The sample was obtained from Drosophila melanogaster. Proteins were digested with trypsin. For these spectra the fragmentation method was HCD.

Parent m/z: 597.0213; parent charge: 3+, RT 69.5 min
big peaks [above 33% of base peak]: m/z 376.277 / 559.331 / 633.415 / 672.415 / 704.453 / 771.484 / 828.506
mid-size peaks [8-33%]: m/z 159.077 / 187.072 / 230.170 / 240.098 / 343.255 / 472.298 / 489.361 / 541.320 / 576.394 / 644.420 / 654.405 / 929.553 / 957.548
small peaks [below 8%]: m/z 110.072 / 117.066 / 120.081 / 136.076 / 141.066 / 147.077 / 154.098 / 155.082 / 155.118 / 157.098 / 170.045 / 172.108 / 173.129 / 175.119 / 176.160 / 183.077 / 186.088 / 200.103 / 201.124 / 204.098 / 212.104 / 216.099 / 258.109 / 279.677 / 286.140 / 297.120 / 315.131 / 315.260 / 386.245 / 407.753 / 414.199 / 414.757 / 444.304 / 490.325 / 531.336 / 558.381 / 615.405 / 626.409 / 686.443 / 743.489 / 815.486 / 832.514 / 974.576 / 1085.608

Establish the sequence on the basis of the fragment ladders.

At charge 3+, a precursor m/z of 597.0213 gives a neutral mass of 1788.042 Da.

Take water plus a proton (19.018) as the start and read the y series from the C-terminus:
y1 376.277: +357.259 = K(+229.16)
y2 489.361: +113.084 = L/I
y3 576.394: +87.033 = S
y4 633.415: +57.021 = G
y5 704.453: +71.038 = A
y6 832.514: +128.061 = Q
Last y ion to MH+: 956.54 = residues not identified by this step

b series (read from the N-terminus; start 1.007, a proton):
b1 343.255: +342.248 = L/I with the terminal +229.16
b2 472.298: +129.043 = E
b3 559.331: +87.033 = S
b4 672.415: +113.084 = L/I
b5 771.484: +99.069 = V
b6 828.506: +57.022 = G
b7 957.548: +129.042 = E
b8 1085.608: +128.060 = Q

Peptide: [TMT6plex]-IESIVGEQAGSIK[TMT6plex] | calculated mass: 1788.040 Da. Note that the steps do not separate L from I.

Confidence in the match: 0.99
Fragment assignments:
376.277	y1
489.361	y2
576.394	y3
633.415	y4
704.453	y5
832.514	y6
343.255	b1
472.298	b2
559.331	b3
672.415	b4
771.484	b5
828.506	b6
957.548	b7
1085.608	b8
558.381	y3-H2O
615.405	y4-H2O
686.443	y5-H2O
815.486	y6-NH3
407.753	y6-H2O++
541.320	b3-H2O
654.405	b4-H2O
315.260	a1
444.304	a2
531.336	a3
644.420	a4
743.489	a5
929.553	a7
157.098	VG internal
159.077	GE-CO internal
172.108	QA-CO internal
173.129	SI-CO internal
187.072	GE internal
200.103	QA internal
201.124	SI internal
216.099	AGS internal
240.098	EQ-H2O internal
258.109	EQ internal
286.140	VGE internal
297.120	GEQ-H2O internal
315.131	GEQ internal
414.199	VGEQ internal
230.170	tag ion